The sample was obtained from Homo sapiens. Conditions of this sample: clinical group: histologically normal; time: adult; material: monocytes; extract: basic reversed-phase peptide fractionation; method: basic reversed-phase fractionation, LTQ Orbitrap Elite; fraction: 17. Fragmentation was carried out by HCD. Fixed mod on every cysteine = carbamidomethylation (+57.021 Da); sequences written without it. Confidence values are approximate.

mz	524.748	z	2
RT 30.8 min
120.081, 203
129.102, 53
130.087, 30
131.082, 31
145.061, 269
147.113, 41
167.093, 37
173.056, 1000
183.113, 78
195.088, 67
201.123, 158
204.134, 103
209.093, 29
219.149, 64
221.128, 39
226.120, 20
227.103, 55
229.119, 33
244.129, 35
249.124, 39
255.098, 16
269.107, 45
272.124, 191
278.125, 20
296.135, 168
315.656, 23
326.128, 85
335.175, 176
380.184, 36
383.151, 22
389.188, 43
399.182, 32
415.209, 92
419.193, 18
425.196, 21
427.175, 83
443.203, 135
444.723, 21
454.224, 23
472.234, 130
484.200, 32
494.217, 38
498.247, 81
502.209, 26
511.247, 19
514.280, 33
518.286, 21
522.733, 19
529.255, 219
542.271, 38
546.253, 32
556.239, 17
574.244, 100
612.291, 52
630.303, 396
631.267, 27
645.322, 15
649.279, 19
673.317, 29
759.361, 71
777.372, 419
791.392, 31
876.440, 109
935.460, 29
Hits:
1) [Carbamyl]-EVFTGHMGK	99%
Modifications: carbamylation on the N-terminus | Chemical formula: C45H69N13O14S | Calculated mass: 1047.4808 Da | Explained intensity: 78% | Cleavages seen: 8 of 8 | From protein: ATP synthase F(1) complex subunit beta, mitochondrial (ATP5F1B, P06576) | Protein positions: 472-480 | Species: Homo sapiens | Precursor neutral mass: 1047.481 Da
Marked peaks: 147.113 -> y(1), 204.134 -> y(2), 335.175 -> y(3), 472.234 -> y(4), 529.255 -> y(5), 630.303 -> y(6), 315.656 -> y(6) 2+, 777.372 -> y(7), 389.188 -> y(7) 2+, 876.440 -> y(8), 173.056 -> b(1), 272.124 -> b(2), 419.193 -> b(3), 129.102 -> y(1)-H2O, 130.087 -> y(1)-NH3, 454.224 -> y(4)-H2O, 612.291 -> y(6)-H2O, 759.361 -> y(7)-H2O, 380.184 -> y(7)-H2O 2+, 145.061 -> a(1), 244.129 -> a(2), 167.093 -> internal-GH-CO, 195.088 -> internal-GH, 221.128 -> internal-FT-CO, 249.124 -> internal-FT, 269.107 -> internal-HM, 278.125 -> internal-TGH-H2O, 296.135 -> internal-TGH, 326.128 -> internal-GHM, 383.151 -> internal-GHMG, 427.175 -> internal-TGHM, 443.203 -> internal-FTGH, 120.081 -> Imm-F